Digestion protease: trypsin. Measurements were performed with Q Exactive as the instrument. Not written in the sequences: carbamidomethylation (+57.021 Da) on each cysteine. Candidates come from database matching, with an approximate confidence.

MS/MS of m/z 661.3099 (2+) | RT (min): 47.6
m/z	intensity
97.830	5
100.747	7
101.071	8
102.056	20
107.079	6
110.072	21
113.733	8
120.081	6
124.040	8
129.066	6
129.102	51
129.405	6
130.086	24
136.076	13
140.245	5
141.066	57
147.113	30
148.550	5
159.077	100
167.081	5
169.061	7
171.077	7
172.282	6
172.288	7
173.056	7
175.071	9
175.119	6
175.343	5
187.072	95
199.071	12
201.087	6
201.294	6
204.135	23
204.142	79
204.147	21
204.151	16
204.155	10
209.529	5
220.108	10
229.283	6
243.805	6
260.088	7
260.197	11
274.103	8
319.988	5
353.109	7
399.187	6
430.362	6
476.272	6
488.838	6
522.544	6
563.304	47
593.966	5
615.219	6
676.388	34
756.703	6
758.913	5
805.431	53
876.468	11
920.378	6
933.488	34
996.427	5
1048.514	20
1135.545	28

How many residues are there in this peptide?
A total of 13 residues.

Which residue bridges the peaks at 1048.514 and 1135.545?
The residue matching the gap of 87.031 is serine (S), residue mass 87.032.

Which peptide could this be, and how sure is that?
1) GESDGAELSSELK 99%

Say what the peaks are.
  101.07 GA-CO internal
  102.06 immonium E
  129.07 GA internal
  129.10 y1-H2O
  130.09 y1-NH3
  147.11 y1
  159.08 a2
  169.06 b2-H2O
  173.06 DG internal
  175.07 SS internal
  187.07 b2
  201.09 AE internal
  260.09 SDG internal
  260.20 y2
  274.10 b3
  476.27 y4
  563.30 y5
  676.39 y6
  805.43 y7
  876.47 y8
  933.49 y9
  1048.51 y10
  1135.55 y11

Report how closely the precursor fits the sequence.
Theoretical m/z 661.3095; mass error +0.6 ppm.